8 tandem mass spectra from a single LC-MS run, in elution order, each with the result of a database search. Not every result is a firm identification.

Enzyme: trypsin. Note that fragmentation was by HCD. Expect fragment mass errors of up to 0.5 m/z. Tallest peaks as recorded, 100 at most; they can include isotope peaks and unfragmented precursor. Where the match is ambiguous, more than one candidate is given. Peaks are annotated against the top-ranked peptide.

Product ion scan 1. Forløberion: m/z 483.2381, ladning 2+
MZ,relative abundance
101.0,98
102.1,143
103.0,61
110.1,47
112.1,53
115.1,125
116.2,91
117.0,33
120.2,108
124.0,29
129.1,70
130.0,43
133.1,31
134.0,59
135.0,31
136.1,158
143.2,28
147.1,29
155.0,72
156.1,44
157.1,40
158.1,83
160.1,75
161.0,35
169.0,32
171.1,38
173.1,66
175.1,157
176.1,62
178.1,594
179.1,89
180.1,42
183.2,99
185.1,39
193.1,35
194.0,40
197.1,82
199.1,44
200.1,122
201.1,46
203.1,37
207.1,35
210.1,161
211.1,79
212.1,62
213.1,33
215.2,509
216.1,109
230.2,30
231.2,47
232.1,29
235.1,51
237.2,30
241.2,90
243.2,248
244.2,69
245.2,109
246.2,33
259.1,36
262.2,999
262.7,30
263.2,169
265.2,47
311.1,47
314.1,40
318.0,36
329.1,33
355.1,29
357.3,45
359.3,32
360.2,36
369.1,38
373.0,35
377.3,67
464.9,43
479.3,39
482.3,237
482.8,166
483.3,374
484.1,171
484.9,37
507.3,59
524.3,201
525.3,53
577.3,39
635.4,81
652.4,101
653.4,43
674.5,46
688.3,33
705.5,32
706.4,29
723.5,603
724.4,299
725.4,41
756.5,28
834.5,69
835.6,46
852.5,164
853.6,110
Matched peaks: y1 +R at 175.1, y2 +S at 262.2, y3 +D at 377.3, y4 +F at 524.3, y5 +Q at 652.4, y6 +A at 723.5, y7 +E at 852.5, b2 +LE at 243.2, y2-NH3 at 245.2, y3-H2O at 359.3, y3-NH3 at 360.2, y4-NH3 at 507.3, y6-H2O at 705.5, a2 at 215.2, Imm-F at 120.2, y4 isotope at 525.3, y5 isotope at 653.4, y6 isotope at 724.4, y7 isotope at 853.6
Ranked matches:
- LEAQFDSR (near certain)

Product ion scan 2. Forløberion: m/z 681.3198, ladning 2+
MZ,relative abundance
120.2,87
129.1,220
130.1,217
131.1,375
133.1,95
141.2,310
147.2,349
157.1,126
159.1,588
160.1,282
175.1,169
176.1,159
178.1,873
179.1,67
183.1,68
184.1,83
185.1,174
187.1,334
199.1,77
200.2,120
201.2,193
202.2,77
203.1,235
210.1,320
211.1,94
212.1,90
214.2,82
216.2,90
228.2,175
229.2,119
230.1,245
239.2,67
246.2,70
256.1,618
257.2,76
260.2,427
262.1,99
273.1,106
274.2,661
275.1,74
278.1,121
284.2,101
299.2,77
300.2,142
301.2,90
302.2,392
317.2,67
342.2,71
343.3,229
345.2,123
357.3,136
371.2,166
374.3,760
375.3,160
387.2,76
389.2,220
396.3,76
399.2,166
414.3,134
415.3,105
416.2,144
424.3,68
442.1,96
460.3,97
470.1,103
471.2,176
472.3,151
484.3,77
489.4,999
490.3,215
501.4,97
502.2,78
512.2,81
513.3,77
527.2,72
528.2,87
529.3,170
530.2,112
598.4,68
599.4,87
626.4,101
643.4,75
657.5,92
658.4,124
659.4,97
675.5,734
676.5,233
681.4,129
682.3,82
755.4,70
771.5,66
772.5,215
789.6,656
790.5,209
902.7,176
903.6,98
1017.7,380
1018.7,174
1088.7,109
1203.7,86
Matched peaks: y1 +K at 147.2, y2 +L at 260.2, y3 +N[+0.9840] at 375.3, y4 +N at 489.4, y5 +W at 675.5, y6 +N at 789.6, y7 +L at 902.7, y8 +D at 1017.7, y9 +A at 1088.7, y10 +D at 1203.7, b3 +ASD at 274.2, b4 +A at 345.2, b5 +D at 460.3, y3-H2O at 357.3, y5-H2O at 657.5, y5-NH3 at 658.4, y6-H2O at 771.5, b2-H2O at 141.2, b3-H2O at 256.1, a2 at 131.1, a3 at 246.2, a4 at 317.2, y4 isotope at 490.3, y5 isotope at 676.5, y6 isotope at 790.5, y7 isotope at 903.6, y8 isotope at 1018.7
Ranked matches:
- ASDADLNWNN[+0.9840]LK (toss-up)
- ASDADLNWN[+0.9840]NLK (toss-up)

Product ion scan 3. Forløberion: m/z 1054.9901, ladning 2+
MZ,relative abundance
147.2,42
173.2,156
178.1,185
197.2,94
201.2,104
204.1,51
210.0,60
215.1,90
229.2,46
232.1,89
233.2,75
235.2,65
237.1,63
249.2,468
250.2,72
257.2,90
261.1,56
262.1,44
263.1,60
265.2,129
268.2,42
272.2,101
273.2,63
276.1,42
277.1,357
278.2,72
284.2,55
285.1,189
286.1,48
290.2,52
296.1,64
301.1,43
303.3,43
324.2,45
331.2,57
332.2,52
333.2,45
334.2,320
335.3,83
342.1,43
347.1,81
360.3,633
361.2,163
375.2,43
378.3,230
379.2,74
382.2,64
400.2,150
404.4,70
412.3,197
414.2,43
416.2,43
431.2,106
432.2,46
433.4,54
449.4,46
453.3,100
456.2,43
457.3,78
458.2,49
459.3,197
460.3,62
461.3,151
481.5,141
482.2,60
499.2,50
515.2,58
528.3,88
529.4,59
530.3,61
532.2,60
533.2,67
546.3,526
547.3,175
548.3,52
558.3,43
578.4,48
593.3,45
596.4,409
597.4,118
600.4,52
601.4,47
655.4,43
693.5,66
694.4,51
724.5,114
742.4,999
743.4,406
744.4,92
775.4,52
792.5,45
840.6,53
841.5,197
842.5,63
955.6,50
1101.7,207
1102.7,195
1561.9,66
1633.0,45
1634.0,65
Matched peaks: y2 +GA at 147.2, y5 +HFD at 546.3, y7 +PV at 742.4, y8 +V at 841.5, y10 +PY at 1101.7, y14 at 1561.9, b2 +YI at 277.1, b3 +T at 378.3, y5-H2O at 528.3, y7-H2O at 724.5, b3-H2O at 360.3, b4-H2O at 459.3, a2 at 249.2, a4 at 449.4, b3-H2O isotope at 361.2, b3 isotope at 379.2, y5 isotope at 547.3, y7 isotope at 743.4, y8 isotope at 842.5
Ranked matches:
- YITVAC[+57.0215]EGNPYVPVHFDGA (near certain)

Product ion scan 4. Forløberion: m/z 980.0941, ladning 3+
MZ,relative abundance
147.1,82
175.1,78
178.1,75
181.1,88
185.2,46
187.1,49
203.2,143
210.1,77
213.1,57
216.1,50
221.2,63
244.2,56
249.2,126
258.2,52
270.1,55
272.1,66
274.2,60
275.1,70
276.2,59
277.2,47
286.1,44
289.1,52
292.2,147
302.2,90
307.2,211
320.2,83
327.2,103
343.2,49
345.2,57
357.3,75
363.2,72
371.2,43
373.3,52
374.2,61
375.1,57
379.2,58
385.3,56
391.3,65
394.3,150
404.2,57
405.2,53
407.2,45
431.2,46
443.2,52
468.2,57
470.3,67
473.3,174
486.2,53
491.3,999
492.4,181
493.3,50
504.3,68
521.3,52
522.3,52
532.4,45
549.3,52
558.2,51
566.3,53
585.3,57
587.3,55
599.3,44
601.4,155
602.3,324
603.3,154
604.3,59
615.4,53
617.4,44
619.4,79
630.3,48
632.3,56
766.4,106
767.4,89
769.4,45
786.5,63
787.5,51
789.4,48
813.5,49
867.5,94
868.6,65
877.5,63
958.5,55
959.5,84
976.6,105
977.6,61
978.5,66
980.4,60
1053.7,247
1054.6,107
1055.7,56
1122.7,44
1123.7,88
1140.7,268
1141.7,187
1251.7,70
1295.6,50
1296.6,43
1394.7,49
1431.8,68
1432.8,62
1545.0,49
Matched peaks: y1 +K at 147.1, y2 +C[+57.0215] at 307.2, y3 +S at 394.3, y4 +P at 491.3, y5 +Q at 619.4, y6 +F at 766.4, y7 +T at 867.5, y9 +GE at 1053.7, y10 +S at 1140.7, y12 +YQ at 1431.8, y13 +I at 1545.0, b2 +MA at 203.2, b3 +V at 302.2, b8 at 877.5, b9 +V at 976.6, b10 +F at 1123.7, b12 +DG at 1295.6, b13 +V at 1394.7, y4-H2O at 473.3, y5-H2O at 601.4, y5-NH3 at 602.3, y10-H2O at 1122.7, b2-H2O at 185.2, b6-H2O at 585.3, b9-H2O at 958.5, b9-NH3 at 959.5, a2 at 175.1, a3 at 274.2, y4 isotope at 492.4, y7 isotope at 868.6, b9 isotope at 977.6, y9 isotope at 1054.6, y10 isotope at 1141.7, b12 isotope at 1296.6, y12 isotope at 1432.8
Ranked matches:
- MAVEGDNC[+57.0215]VFDGVIYQSGETFQPSC[+57.0215]K (near certain)

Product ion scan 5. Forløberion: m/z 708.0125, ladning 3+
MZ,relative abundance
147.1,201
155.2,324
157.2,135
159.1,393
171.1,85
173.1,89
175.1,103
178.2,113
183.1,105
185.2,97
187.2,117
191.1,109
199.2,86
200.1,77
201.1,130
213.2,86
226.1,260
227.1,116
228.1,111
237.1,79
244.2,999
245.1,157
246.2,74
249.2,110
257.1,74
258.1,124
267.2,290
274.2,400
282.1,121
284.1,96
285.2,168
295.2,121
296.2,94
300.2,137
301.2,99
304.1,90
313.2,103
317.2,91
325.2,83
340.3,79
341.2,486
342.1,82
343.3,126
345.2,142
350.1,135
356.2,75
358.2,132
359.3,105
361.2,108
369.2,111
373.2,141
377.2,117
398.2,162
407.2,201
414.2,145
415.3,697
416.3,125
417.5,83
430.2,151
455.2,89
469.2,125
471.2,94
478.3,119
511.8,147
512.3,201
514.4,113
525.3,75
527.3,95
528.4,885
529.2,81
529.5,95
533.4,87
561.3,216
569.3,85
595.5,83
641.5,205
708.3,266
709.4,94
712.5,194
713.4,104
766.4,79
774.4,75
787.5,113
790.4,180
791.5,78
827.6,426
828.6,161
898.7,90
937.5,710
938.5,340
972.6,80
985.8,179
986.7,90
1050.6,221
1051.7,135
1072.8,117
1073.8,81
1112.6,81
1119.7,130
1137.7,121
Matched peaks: y1 +K at 147.1, y2 +P at 244.2, y3 +N at 358.2, y4 +G at 415.3, y5 +L at 528.4, y6 +I at 641.5, y7 +A at 712.5, y8 +D at 827.6, y9 +A at 898.7, b2 +FF at 295.2, b4 +EH at 561.3, b7 +FGD[+57.0215] at 937.5, b7++ at 469.2, b8 +L at 1050.6, b9 +S at 1137.7, b9++ at 569.3, y3-H2O at 340.3, y3-NH3 at 341.2, a4 at 533.4, y4 isotope at 416.3, y5 isotope at 529.2, y7 isotope at 713.4, y8 isotope at 828.6, b7 isotope at 938.5, b8 isotope at 1051.7
Ranked matches:
- FFEHFGD[+57.0215]LSSADAILGNPK (toss-up)
- FFEH[+57.0215]FGDLSSADAILGNPK (long shot)
- FFE[+57.0215]HFGDLSSADAILGNPK (long shot)

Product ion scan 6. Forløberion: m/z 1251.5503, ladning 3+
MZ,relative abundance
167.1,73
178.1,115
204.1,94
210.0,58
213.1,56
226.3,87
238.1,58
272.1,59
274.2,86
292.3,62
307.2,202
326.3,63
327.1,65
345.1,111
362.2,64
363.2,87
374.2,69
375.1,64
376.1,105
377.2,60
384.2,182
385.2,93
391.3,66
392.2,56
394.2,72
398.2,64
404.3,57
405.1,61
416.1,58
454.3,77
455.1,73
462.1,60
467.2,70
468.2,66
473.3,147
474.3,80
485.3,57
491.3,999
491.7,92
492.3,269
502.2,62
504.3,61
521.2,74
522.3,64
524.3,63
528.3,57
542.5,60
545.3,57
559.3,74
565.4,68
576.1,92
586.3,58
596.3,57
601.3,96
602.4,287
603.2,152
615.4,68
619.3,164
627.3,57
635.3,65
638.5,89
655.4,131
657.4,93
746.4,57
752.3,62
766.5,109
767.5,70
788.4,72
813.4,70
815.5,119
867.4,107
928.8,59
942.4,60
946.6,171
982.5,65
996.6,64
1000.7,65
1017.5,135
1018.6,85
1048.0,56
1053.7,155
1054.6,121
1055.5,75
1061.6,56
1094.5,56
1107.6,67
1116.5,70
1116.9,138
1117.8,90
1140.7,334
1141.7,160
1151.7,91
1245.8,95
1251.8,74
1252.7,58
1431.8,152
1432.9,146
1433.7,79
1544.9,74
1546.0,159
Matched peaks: y2 +C[+57.0215]K at 307.2, y3 +S at 394.2, y4 +P at 491.3, y5 +Q at 619.3, y6 +F at 766.5, y7 +T at 867.4, y8 +E at 996.6, y9 +G at 1053.7, y10 +S at 1140.7, y12 +YQ at 1431.8, y13 +I at 1544.9, b4 at 384.2, b5 +T at 485.3, b6 +G at 542.5, b7 +I at 655.4, b8 +C[+57.0215] at 815.5, b9 +M at 946.6, b10 +A at 1017.5, b11 +V at 1116.5, y4-H2O at 473.3, y5-H2O at 601.3, y5-NH3 at 602.4, b2-H2O at 167.1, b6-H2O at 524.3, b7-NH3 at 638.5, y5-NH3 isotope at 603.2, y6 isotope at 767.5, b10 isotope at 1018.6, y9 isotope at 1054.6, y10 isotope at 1141.7, y12 isotope at 1432.9
Ranked matches:
- PSAQTGIC[+57.0215]MAVEGDNC[+57.0215]VFDGVIYQSGETFQPSC[+57.0215]K (near certain)

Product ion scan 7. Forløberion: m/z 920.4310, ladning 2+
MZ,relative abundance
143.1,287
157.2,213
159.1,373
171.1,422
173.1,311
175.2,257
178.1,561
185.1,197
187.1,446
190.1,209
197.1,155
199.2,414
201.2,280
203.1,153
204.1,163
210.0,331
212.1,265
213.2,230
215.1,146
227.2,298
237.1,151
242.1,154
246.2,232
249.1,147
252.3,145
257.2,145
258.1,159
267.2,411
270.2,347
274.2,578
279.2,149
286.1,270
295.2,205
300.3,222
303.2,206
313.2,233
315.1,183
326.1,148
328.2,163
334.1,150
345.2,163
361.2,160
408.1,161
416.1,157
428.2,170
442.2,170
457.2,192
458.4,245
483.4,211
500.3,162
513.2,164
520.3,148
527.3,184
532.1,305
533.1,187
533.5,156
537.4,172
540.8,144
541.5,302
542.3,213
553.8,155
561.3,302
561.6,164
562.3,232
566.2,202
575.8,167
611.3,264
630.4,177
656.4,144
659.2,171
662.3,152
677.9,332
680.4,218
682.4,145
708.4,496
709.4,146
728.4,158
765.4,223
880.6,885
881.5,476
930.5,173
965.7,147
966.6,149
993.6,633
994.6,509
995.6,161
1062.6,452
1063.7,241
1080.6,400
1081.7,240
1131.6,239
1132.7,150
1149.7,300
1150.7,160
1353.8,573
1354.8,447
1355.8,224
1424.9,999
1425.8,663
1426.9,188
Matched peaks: y2 +GN at 190.1, y3 +L at 303.2, y12 at 1132.7, b2 +FF at 295.2, b4 +EH at 561.3, b5 +F at 708.4, b6 +G at 765.4, b7 +D at 880.6, b8 +L at 993.6, b9 +S at 1080.6, b12 +SAD at 1353.8, b13 +A at 1424.9, b9-H2O at 1062.6, a2 at 267.2, a5 at 680.4, b5 isotope at 709.4, b7 isotope at 881.5, b8 isotope at 994.6, b9-H2O isotope at 1063.7, b9 isotope at 1081.7, b12 isotope at 1354.8, b13 isotope at 1425.8
Ranked matches:
- FFEHFGDLSSADAILGN (near certain)

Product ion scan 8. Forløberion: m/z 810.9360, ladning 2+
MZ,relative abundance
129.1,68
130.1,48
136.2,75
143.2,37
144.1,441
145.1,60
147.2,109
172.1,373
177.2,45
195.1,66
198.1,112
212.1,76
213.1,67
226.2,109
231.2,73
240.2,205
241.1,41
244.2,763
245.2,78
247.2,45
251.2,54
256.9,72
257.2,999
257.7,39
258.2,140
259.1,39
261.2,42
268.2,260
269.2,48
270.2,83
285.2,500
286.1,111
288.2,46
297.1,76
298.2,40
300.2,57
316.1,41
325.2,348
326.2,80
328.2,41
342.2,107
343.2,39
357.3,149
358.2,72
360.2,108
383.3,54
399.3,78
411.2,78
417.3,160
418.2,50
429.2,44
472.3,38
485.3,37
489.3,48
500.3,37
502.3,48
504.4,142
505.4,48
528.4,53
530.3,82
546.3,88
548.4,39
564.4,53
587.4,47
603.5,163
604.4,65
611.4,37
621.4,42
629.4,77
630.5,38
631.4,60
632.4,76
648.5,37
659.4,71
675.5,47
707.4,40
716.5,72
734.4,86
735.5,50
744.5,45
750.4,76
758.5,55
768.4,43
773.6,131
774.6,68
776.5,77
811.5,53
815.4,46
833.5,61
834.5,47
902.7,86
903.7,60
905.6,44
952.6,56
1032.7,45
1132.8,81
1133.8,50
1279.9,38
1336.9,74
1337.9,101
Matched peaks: y1 +K at 147.2, y2 +P at 244.2, y3 +L at 357.3, y4 +F at 504.4, y5 +V at 603.5, y6 +I at 716.5, y7 +G at 773.6, y8 +E at 902.7, y10 +TE at 1132.8, b1 +[+57.0215]-N at 172.1, b2 +L at 285.2, b3 +G at 342.2, b4 +F at 489.3, b8 at 905.6, y1-H2O at 129.1, y2-H2O at 226.2, b2-NH3 at 268.2, b3-NH3 at 325.2, b4-NH3 at 472.3, a1 at 144.1, a2 at 257.2, y4 isotope at 505.4, y5 isotope at 604.4, y7 isotope at 774.6, y8 isotope at 903.7, y10 isotope at 1133.8
Ranked matches:
- [+57.0215]-NLGFTEEGIVFLPK (likely)